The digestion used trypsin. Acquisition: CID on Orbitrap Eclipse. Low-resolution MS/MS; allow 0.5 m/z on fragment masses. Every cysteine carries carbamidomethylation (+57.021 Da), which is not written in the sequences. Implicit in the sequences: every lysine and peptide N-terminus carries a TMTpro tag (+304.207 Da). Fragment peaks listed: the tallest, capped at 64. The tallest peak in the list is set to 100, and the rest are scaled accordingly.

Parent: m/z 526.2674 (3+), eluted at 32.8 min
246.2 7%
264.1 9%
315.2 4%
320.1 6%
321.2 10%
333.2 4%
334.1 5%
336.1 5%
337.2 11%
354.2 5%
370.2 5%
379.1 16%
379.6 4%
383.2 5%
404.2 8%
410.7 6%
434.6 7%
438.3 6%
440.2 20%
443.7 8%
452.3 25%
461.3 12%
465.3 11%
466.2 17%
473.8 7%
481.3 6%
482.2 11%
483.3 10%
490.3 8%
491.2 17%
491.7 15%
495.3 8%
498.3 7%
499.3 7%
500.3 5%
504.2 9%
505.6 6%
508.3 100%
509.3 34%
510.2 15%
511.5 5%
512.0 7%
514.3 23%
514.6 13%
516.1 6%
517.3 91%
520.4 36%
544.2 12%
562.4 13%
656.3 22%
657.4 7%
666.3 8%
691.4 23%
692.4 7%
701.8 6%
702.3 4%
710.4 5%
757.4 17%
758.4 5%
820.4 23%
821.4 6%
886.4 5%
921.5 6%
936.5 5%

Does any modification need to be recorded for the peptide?
Modifications to report: none.

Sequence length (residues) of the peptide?
Peptide length = 12 residues.

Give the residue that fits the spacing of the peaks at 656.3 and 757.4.
Delta = 101.1; match: threonine (T) (residue mass 101.0).

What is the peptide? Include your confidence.
1. VGTEETESGHAR (confident)

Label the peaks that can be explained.
246.2 (y2), 379.1 (y7^2+), 383.2 (y3), 404.2 (b1), 440.2 (y4), 443.7 (y8^2+), 452.3 (b6-H2O^2+), 461.3 (b2 or b6^2+), 508.3 (y9^2+), 517.3 (b7-H2O^2+), 520.4 (parent-H2O^3+), 562.4 (b3), 656.3 (y6), 666.3 (b10^2+), 691.4 (b4), 692.4 (b4 M+1), 757.4 (y7), 758.4 (y7 M+1), 820.4 (b5), 821.4 (b5 M+1), 886.4 (y8), 921.5 (b6)

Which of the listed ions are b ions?
b1, b3, b4, b5, b6 and b10.

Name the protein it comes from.
PRC-barrel domain-containing protein (KY5_6535, A0A291QJC0), residues 188 to 199.

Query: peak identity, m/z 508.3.
At m/z 508.3: y9^2+, corresponding to the last 9 residues (EETESGHAR), charge 2+.

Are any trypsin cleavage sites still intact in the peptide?
None.